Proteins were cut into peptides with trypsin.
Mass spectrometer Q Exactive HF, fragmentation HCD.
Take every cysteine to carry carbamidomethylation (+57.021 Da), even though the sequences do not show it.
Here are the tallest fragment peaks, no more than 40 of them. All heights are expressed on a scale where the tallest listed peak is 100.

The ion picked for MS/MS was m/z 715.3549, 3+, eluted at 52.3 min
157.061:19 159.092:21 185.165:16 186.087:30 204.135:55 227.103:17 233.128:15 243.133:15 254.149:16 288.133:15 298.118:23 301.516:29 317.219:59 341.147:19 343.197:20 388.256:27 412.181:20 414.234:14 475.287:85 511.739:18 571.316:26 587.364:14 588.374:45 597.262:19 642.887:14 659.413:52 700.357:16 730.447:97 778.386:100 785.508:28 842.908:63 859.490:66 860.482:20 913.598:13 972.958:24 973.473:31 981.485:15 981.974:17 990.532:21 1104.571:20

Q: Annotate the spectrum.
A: y2 (204.135); y3 (317.219); y4 (388.256); y5 (475.287); y6 (588.374); y7 (659.413); y8 (730.447); y9 (859.490); y10 (990.532); y11 (1104.571); b2-H2O (298.118); b9-H2O++ (511.739); a2 (288.133); internal NA (186.087); internal PE (227.103); internal PEN (341.147); internal AAIS (343.197); internal PENA (412.181); internal PENANA (597.262); imm W (159.092)

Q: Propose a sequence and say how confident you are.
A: EWKPENANANMEAAISALGK
Confidence in the match: very high

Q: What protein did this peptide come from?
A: Substrate-binding domain-containing protein (OGH68_29060, A0ABY6IDM4), residues 212 to 231.

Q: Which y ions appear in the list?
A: y2, y3, y4, y5, y6, y7, y8, y9, y10 and y11.

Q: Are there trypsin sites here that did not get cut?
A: Missed sites: 0.